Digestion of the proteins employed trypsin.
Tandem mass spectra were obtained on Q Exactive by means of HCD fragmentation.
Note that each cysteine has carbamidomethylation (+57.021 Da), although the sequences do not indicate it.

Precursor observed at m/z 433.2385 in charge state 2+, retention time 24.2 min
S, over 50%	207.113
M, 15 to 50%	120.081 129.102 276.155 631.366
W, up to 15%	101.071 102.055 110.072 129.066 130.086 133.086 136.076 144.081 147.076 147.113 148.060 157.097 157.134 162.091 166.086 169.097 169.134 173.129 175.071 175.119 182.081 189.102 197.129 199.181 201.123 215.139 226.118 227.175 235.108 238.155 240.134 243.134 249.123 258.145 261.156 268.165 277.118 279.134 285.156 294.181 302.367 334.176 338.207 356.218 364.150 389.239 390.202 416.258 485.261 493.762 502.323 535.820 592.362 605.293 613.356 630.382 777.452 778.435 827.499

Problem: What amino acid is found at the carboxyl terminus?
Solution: Lysine [K].

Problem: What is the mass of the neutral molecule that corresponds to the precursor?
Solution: Neutral mass = 2 × (m/z − 1.00728) = 864.462 Da.

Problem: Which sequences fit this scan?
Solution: {"SFQ(+0.98)IIEK": "almost certain, 99%"}

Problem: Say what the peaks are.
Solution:
- 102.055: imm E
- 120.081: imm F
- 129.102: y1-H2O+
- 130.086: y1-NH3+
- 147.113: y1+
- 199.181: int. II-CO
- 207.113: a2+
- 215.139: int. Q(+0.98)I-CO
- 227.175: int. II
- 235.108: b2+
- 243.134: int. Q(+0.98)I
- 249.123: int. FQ(+0.98)-CO
- 258.145: y2-H2O+
- 276.155: y2+
- 277.118: int. FQ(+0.98)
- 356.218: int. Q(+0.98)II
- 364.150: b3+
- 389.239: y3+
- 390.202: int. FQ(+0.98)I
- 485.261: int. Q(+0.98)IIE
- 502.323: y4+
- 613.356: y5-H2O+
- 631.366: y5+
- 778.435: y6+

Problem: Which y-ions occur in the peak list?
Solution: y1, y2, y3, y4, y5 and y6.

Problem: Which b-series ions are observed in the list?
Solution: b2 and b3.

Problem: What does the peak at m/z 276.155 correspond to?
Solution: m/z 276.155 is due to y2+, that is, the last 2 residues (EK), charge 1+.